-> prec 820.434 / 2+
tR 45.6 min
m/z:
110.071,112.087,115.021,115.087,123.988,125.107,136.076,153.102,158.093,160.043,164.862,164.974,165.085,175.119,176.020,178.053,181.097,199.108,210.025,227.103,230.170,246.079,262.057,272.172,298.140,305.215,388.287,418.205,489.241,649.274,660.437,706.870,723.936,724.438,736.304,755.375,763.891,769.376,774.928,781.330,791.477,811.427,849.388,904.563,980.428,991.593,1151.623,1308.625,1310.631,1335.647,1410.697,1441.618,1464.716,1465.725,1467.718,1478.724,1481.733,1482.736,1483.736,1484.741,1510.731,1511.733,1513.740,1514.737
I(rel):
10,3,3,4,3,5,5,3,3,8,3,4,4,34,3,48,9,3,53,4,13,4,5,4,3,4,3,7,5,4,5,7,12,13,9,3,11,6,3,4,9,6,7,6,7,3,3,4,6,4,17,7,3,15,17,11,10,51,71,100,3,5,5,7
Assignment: INK(tmtpro)MLSC(cam)AGADR
Match confidence: 99%
PTMs: a TMTpro tag on K3 and carbamidomethylation on C7
Elemental formula: C61[13C]7H119N19[15N]2O21S2
Calculated mass: 1638.8506 Da
Share of listed intensity explained: 19%
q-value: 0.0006
Observed mass: 1638.853 Da
Residues the ladder does not order: G9-D11
Peak identities: y1+ 175.119; y11++ 763.891; b4+ 791.477; y7+ 736.304; y4+ 418.205; y10++ 706.870; y8+ 849.388; y9+ 980.428; b5+ 904.563; precursor-H2O++ 811.427; b3+ 660.437; y5+ 489.241; y6+ 649.274; cleaved tag 305.215; y11-NH3++ 755.375; b6+ 991.593; y1-NH3+ 158.093; b7+ 1151.623; imm R-NH3 112.087

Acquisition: The study covers Acyrthosiphon pisum and Mus musculus. Experimental condition: material: tissue membrane protein fraction (pooled TMT mix of six tissues); tmt channels: kidney, heart, brain, liver, brown adipose tissue, white adipose tissue (2 replicates each), tissue mixture; extract: SDC-ACE enriched de-palmitoylated peptides; method: TMTpro labelling, high pH RP fractionation, Orbitrap Exploris 480, HCD; fraction: high pH fraction 04. Protease: trypsin. Fragmentation was carried out by HCD.